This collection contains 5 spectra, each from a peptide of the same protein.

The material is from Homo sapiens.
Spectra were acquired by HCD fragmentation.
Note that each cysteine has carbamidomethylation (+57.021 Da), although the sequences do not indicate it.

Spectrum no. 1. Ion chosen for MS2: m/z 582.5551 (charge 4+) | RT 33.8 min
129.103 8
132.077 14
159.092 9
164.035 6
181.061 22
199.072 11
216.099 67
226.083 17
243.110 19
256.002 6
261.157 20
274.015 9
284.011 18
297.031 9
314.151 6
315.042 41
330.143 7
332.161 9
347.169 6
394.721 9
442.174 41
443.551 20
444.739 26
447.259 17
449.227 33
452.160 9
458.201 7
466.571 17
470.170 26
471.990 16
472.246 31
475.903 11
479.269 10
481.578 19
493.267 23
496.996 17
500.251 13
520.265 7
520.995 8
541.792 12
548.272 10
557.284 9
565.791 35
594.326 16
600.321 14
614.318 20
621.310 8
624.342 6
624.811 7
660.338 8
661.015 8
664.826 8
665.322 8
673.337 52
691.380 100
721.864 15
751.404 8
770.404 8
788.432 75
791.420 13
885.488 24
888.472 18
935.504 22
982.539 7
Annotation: y2 +NK = 261.157, y4 +SV = 447.259, y5 +F = 594.326, y6 +P = 691.380, y7 +P = 788.432, y7(2+) = 394.721, y8 +P = 885.488, y9 +P = 982.539, y13(2+) = 751.404, y17(2+) = 935.504, b2 +SQ = 216.099, b3 +N = 330.143, b4 +Q = 458.201, b11(2+) = 624.811, b12(2+) +P = 673.337, b12(3+) = 449.227, b13(2+) +P = 721.864, b13(3+) = 481.578, y1-H2O = 129.103, b2-NH3 = 199.072, b12-NH3(2+) = 664.826, int. QN = 243.110, int. PFS-H2O = 314.151, int. PFS = 332.161, int. HREP = 520.265, b12-NH3(2+)+i = 665.322
Call: SQNQPTGIHREPPPPPFSVNK
Reliability: secure
Alternative assignments: -

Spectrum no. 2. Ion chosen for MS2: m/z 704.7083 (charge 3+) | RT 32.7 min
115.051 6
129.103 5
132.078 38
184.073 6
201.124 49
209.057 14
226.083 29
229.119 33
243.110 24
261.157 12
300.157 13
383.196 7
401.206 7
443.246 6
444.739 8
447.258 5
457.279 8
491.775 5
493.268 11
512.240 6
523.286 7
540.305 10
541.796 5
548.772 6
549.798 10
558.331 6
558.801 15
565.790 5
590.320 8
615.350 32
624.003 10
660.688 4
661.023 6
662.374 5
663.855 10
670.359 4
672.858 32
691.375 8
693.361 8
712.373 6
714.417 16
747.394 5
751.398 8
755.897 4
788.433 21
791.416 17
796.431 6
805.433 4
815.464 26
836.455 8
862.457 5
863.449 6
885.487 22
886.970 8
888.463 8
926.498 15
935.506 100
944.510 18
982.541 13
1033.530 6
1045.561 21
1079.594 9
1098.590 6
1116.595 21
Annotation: y2 +NK = 261.157, y4 +SV = 447.258, y6 +PF = 691.375, y7 +P = 788.433, y8 +P = 885.487, y8(2+) = 443.246, y9 +P = 982.541, y9(2+) = 491.775, y10 +P = 1079.594, y10(2+) = 540.305, y13(2+) +HRE = 751.398, y15(2+) +GI = 836.455, y17(2+) +PT = 935.506, y17(3+) = 624.003, b2 +NQ = 243.110, b9 = 1033.530, b10(2+) +P = 565.790, y1-H2O = 129.103, y17-H2O(2+) = 926.498, b2-NH3 = 226.083, int. PTGIHR = 662.374
Call: NQPTGIHREPPPPPFSVNK
Reliability: secure
Alternative assignments: -

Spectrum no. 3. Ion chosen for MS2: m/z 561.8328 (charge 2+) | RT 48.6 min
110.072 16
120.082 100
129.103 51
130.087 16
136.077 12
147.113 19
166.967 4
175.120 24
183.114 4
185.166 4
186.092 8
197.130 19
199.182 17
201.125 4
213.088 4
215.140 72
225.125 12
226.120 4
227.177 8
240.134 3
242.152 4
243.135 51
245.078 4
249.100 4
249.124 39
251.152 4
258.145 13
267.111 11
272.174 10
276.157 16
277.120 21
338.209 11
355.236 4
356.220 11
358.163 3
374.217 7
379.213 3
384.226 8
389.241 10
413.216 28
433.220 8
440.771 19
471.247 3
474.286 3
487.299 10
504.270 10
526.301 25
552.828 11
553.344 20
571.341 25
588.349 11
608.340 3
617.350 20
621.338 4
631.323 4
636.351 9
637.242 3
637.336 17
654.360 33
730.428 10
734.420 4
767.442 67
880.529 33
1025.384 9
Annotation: y1 +K = 147.113, y2 +E = 276.157, y3 +H = 413.216, y4 +L = 526.301, y5 +Q = 654.360, y6 +I = 767.442, y6(2+) = 384.226, y7 +I = 880.529, y7(2+) = 440.771, b2 +EL = 243.135, b3 +I = 356.220, y1-H2O = 129.103, y1-NH3 = 130.087, y2-H2O = 258.145, y5-H2O = 636.351, y5-NH3 = 637.336, b2-H2O = 225.125, b3-H2O = 338.209, a2 = 215.140, precursor-H2O(2+) = 552.828, int. LI-CO = 199.182, int. LI = 227.177, int. IQ = 242.152, int. HE-H2O = 249.100, int. LH = 251.152, int. HE = 267.111, int. IIQ = 355.236, int. QLH = 379.213, immonium H = 110.072
Call: ELIIQLHEK
Reliability: secure
Alternative assignments: -

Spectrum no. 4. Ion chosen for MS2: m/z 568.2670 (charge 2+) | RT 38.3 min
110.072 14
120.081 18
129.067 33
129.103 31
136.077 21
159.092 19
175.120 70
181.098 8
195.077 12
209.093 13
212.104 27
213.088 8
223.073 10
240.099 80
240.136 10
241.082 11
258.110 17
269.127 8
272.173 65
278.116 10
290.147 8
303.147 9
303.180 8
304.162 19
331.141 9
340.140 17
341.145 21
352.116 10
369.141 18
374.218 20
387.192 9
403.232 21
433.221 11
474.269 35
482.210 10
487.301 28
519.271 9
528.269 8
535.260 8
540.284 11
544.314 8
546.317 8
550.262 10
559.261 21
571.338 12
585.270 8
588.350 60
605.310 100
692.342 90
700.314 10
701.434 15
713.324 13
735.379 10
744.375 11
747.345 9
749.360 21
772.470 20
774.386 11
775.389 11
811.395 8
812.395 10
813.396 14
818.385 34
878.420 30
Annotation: y1 +R = 175.120, y2 +E = 304.162, y3 +V = 403.232, y4 +A = 474.269, y5 +M = 605.310, y6 +S = 692.342, y7 +W = 878.420, b2 +QE = 258.110, b2-H2O = 240.099, b2-NH3 = 241.082, precursor-H2O(2+) = 559.261, immonium W = 159.092
Call: QEWSMAVER
Reliability: secure
Alternative assignments: -

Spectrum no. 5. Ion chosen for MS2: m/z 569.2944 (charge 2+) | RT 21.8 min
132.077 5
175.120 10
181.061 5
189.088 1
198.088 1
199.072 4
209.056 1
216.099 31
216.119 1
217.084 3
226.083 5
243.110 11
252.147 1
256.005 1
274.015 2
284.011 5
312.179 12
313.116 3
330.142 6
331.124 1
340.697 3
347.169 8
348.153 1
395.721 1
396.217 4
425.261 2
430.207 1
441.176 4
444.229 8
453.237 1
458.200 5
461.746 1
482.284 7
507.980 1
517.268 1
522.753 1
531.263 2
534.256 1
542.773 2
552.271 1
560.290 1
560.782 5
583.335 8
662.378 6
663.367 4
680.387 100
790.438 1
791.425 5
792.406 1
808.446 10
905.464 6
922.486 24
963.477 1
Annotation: y1 +R = 175.120, y2 +H = 312.179, y3 +I = 425.261, y4 +G = 482.284, y5 +T = 583.335, y6 +P = 680.387, y6(2+) = 340.697, y7 +Q = 808.446, y8 +N = 922.486, y8(2+) = 461.746, b2 +SQ = 216.099, b3 +N = 330.142, b4 +Q = 458.200, b9 = 963.477, y6-H2O = 662.378, y6-NH3 = 663.367, y7-H2O = 790.438, y7-NH3 = 791.425, y7-H2O(2+) = 395.721, y7-NH3(2+) = 396.217, y8-NH3 = 905.464, y8-NH3(2+) = 453.237, y9-NH3(2+) = 517.268, b2-H2O = 198.088, b2-NH3 = 199.072, b3-NH3 = 313.116, b4-NH3 = 441.176, a4 = 430.207, precursor-H2O(2+) = 560.290, precursor-NH3(2+) = 560.782, int. QN = 243.110
Call: SQNQPTGIHR
Reliability: secure
Alternative assignments: -

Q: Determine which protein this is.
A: Inositol polyphosphate 5-phosphatase OCRL (OCRL, Q01968).

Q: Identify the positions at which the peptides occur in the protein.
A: ELIIQLHEK (40-48), SQNQPTGIHR (166-175), SQNQPTGIHREPPPPPFSVNK (166-186), NQPTGIHREPPPPPFSVNK (168-186), QEWSMAVER (295-303).

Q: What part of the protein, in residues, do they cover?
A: 39 of 901 residues (4%).